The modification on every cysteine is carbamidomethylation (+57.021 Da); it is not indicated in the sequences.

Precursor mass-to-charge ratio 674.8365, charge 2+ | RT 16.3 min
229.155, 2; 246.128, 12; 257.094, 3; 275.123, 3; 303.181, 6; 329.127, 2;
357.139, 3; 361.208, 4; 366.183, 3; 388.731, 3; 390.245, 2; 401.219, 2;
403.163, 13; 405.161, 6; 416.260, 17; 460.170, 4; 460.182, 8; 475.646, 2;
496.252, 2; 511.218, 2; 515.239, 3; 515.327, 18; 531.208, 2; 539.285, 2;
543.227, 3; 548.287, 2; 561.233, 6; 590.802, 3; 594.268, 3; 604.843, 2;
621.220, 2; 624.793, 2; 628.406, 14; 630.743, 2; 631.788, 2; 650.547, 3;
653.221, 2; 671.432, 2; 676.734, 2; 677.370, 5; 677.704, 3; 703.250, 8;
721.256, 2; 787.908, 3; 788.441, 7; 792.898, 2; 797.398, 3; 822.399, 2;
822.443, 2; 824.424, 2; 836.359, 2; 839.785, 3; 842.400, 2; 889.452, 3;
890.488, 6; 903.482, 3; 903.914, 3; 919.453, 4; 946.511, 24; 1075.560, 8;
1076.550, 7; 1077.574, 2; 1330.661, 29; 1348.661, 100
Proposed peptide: CIEGTCIVLAGR
Conf.: almost certain
Modified residues: only the fixed ones | Theoretical neutral mass: 1347.6639 Da | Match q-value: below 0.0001 | Protein match: Cof-like hydrolase (Amuc_1549, B2ULI3) | Residues whose order the peaks leave open: C1-I2, A10-R12
Assignments:
y3: 303.181
y4: 416.260
y5: 515.327
y6: 628.406
y7: 788.441
y9: 946.511
y10: 1075.560
b3: 403.163
b4: 460.182
b5: 561.233
b6: 721.256
b5-18: 543.227
b6-18: 703.250
a2: 246.128
precursor: 1348.661

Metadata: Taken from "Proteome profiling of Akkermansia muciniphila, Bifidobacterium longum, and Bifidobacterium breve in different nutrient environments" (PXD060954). Taxon: Akkermansia muciniphila ATCC BAA-835. Conditions of this sample: strain: ATCC BAA-835; treatment: monoculture; medium: BHI base medium; material: cell pellet; time: 24 h. Digestion enzyme: trypsin. MS/MS acquired on timsTOF Pro.